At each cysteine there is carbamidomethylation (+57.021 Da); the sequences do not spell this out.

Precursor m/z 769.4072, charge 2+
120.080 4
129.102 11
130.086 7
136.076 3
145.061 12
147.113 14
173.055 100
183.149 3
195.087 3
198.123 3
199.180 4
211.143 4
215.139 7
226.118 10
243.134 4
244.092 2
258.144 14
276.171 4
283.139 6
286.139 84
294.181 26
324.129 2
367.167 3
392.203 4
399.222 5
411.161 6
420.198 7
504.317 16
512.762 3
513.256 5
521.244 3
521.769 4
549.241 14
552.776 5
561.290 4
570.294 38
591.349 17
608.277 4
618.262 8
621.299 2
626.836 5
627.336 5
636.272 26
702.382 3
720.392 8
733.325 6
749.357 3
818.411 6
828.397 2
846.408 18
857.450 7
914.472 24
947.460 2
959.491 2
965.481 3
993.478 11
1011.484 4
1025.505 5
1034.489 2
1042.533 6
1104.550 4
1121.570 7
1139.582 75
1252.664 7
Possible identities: {"(carb)-EILPQGHESPIFK": "99%"}
Elemental formula: C70H108N18O21
Precursor mass error: +4.0 ppm
Share of listed intensity explained: 86%
Bond coverage: 11 of 12
From protein: Macrophage-capping protein (CAPG, P40121)
Position in protein: 329-341
Explained peaks: imm. F at 120.080, y1-H2O at 129.102, y1-NH3 at 130.086, a1 at 145.061, y1 at 147.113, b1 at 173.055, LP-CO internal at 183.149, GH internal at 195.087, PQ-CO internal at 198.123, LP internal at 211.143, PQ internal at 226.118, a2 at 258.144, y2-H2O at 276.171, PQG internal at 283.139, b2 at 286.139, y2 at 294.181, GHE internal at 324.129, b3 at 399.222, GHES internal at 411.161, PQGH internal at 420.198, y4 at 504.317, y9-H2O^2 at 512.762, y9-NH3^2 at 513.256, y9^2 at 521.769, PQGHE internal at 549.241, y10-H2O^2 at 561.290, y10^2 at 570.294, y5 at 591.349, y11^2 at 626.836, y11^2 M+1 at 627.336, PQGHES internal at 636.272, y6-H2O at 702.382, y6 at 720.392, b7 at 818.411, y7 at 857.450, y8 at 914.472, b8 at 947.460, y9-NH3 at 1025.505, b9 at 1034.489, y9 at 1042.533, y10-H2O at 1121.570, y10 at 1139.582, y11 at 1252.664

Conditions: Origin (species): Homo sapiens. Sample conditions: clinical group: histologically normal; time: adult; material: monocytes; extract: basic reversed-phase peptide fractionation; method: basic reversed-phase fractionation, LTQ Orbitrap Elite; fraction: 10. Fragmentation technique: HCD.